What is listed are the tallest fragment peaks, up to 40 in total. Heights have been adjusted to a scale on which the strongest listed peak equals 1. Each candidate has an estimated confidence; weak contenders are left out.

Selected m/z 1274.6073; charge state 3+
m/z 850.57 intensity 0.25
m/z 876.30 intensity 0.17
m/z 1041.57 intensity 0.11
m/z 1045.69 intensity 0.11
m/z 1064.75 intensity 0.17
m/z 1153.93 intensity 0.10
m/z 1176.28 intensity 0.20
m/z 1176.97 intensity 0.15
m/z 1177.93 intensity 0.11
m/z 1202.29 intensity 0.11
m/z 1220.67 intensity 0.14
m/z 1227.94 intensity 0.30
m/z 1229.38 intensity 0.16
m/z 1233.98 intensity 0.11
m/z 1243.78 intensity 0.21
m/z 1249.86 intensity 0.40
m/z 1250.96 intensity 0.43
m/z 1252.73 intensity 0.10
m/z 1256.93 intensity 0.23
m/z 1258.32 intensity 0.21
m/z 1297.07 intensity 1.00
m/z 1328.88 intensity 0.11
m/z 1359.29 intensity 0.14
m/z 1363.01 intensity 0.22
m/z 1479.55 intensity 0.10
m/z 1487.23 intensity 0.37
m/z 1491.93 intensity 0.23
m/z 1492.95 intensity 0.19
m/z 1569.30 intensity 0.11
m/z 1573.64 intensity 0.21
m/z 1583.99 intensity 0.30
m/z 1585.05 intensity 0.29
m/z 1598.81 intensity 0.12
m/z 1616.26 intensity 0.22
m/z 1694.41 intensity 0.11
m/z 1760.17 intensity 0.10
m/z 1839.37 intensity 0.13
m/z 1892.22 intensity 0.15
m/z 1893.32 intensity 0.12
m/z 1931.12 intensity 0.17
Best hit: DKSPYFQSFEQIIALYDDGIELGQDVSSTNANEK (fairly high, 90%)
Mods: none
Elemental formula: C168H253N41O61
Theoretical neutral mass: 3820.7956 Da
Bond coverage: 9 of 33
Residues whose order the peaks leave open: D1-E10, Q11-I12, A14-Y16, D17-I20, G23-Q24, D25-V26, S27-K34
Ion assignments: {"850.57": "y8", "1064.75": "y10", "1249.86": "y12", "1363.01": "y13", "1491.93": "y14", "1892.22": "y18", "1176.97": "y22^2+", "1297.07": "y24^2+", "1583.99": "b13", "1931.12": "b16", "1492.95": "y14 isotope", "1585.05": "b13 isotope", "1893.32": "y18 isotope"}

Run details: In terms of species, the sample is from Selaginella moellendorffii. Digestion protease: trypsin. The instrument used was Orbitrap Fusion Lumos. Low-resolution MS/MS; allow 0.5 m/z on fragment masses.